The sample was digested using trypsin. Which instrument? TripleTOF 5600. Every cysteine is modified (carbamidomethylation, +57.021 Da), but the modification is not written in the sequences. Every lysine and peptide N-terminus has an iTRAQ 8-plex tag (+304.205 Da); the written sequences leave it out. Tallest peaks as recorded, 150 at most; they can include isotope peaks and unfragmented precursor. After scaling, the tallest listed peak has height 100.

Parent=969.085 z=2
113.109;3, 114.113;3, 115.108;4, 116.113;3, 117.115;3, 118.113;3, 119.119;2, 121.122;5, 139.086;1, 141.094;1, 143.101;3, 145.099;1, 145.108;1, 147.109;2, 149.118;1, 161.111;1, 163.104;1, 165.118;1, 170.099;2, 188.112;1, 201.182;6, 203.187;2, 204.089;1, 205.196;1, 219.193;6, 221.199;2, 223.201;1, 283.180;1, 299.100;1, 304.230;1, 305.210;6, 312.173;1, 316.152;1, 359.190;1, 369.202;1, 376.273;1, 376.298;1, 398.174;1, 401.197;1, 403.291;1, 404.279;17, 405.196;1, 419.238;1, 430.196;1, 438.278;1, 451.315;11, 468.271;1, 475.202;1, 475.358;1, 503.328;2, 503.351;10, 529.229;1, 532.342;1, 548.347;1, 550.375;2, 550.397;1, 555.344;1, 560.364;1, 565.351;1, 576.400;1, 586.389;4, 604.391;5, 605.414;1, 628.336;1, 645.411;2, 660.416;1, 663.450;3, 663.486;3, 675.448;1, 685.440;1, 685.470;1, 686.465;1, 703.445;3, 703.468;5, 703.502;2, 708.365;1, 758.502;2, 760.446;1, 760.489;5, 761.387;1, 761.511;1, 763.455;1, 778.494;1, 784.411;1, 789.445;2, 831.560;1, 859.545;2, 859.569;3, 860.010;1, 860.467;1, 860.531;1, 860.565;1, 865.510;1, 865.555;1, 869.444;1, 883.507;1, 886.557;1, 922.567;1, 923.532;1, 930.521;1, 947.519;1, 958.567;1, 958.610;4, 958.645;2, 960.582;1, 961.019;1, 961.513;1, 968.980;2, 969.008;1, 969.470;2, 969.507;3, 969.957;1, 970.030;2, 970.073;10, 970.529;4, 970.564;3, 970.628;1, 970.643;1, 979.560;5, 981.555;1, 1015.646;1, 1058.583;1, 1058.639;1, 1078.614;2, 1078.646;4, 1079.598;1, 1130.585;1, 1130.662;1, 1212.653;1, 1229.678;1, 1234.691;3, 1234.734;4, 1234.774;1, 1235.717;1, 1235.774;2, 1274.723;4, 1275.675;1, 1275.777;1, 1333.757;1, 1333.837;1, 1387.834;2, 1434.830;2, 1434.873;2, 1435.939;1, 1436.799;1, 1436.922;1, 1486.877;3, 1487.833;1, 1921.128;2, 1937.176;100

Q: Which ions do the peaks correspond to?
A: 451.315 is y1 +K; 550.375 is y2 +V; 778.494 is y4 +DL; 922.567 is y6 +GS; 979.560 is y7 +G; 1078.646 is y8 +V; 1234.734 is y10 +GV; 1434.830 is y12 +TV; 404.279 is b1 +V; 503.351 is b2 +V; 604.391 is b3 +T; 703.468 is b4 +V; 760.489 is b5 +G; 859.545 is b6 +V; 958.610 is b7 +V; 1015.646 is b8 +G; 1274.723 is b11 +GSD; 1387.834 is b12 +L; 1486.877 is b13 +V; 586.389 is b3-H2O; 685.440 is b4-H2O; 475.358 is a2; 576.400 is a3; 831.560 is a6; 960.582 is p-NH3 2+; 1937.176 is p; 316.152 is int SDL; 305.210 is tag ion; 113.109 is tag reporter; 114.113 is tag reporter; 115.108 is tag reporter; 116.113 is tag reporter; 117.115 is tag reporter; 118.113 is tag reporter; 119.119 is tag reporter; 121.122 is tag reporter

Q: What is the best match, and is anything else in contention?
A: VVTVGVVGGSDLVK
Certainty: firm, 99%

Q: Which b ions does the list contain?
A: b1, b2, b3, b4, b5, b6, b7, b8, b11, b12 and b13.

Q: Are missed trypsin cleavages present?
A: No.

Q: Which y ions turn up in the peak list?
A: y1, y2, y4, y6, y7, y8, y10 and y12.

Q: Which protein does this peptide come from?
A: Phosphomannomutase (A0A1N7TA48), residues 39 to 52; number of other genes with the same peptide: 3.